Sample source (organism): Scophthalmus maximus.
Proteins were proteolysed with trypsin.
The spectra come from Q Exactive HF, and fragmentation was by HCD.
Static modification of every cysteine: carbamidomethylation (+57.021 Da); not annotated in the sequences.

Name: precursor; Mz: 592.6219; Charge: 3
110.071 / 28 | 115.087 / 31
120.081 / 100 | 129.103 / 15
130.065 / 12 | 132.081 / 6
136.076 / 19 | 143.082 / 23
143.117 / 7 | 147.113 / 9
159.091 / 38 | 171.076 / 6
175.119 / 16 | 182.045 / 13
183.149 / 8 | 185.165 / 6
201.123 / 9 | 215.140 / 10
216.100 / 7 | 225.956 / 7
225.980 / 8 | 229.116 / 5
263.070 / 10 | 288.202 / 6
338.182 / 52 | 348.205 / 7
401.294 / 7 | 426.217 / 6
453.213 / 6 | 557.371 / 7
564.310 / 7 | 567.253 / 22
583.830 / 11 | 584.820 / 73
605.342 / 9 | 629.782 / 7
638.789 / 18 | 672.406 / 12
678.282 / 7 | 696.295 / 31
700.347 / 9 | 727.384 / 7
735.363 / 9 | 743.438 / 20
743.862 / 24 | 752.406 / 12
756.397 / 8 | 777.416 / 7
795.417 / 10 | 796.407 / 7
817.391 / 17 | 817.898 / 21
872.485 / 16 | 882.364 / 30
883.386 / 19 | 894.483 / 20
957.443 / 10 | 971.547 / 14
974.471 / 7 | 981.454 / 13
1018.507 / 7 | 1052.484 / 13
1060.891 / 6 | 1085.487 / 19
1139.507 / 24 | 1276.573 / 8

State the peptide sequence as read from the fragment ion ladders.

A precursor at m/z 592.6219 with charge 3+ means a neutral mass of 1774.844 Da.

From the C-terminus, the y series, with water plus one proton (19.018) as its origin:
y1 175.119: +156.101 = R
y2 338.182: +163.063 = Y
y3 453.213: +115.031 = D
y4 567.253: +114.040 = N
y5 696.295: +129.042 = E
y? 1052.484: +356.189 = a gap of unknown composition
y? 1139.507: +87.023 = S
y? 1276.573: +137.066 = H
MH+ exceeds the last y ion by 499.28, corresponding to a gap of unknown composition

Start at 1.007 (a proton) and follow the b series from the N-terminus:
b2 143.082: +142.075 = possibly A + A
b? 795.417: +652.335 = a gap of unknown composition
b? 894.483: +99.066 = V

Joining the ladders at b 143.082 and y 1276.573: 357.20 = a gap of unknown composition
Joining the ladders at b 795.417 and y 1052.484: 71.04 = A
Joining the ladders at b 894.483 and y 696.295: 186.08 = W

These steps get as far as {142.075}{357.20}HSAVWENDYR, leaving the gaps open.

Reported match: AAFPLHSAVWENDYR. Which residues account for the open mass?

Gap 142.075 -> AA (142.074)
Gap 357.20 -> FPL (357.205)
The whole peptide comes to 1774.843 Da, against 1774.844 measured.

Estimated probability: 0.99
Ion assignments: H immonium = 110.071; a2 = 115.087; F immonium = 120.081; Y immonium = 136.076; b2 = 143.082; W immonium = 159.091; y1 = 175.119; y2 = 338.182; PLH internal = 348.205; y3 = 453.213; y4 = 567.253; PLHSAV internal = 605.342; y10-H2O++ = 629.782; y10++ = 638.789; y5-H2O = 678.282; y5 = 696.295; y12++ = 743.862; b8 = 795.417; y13++ = 817.391; y13++ isotope = 817.898; b9 = 894.483; y8 = 1052.484; y9 = 1139.507; y10 = 1276.573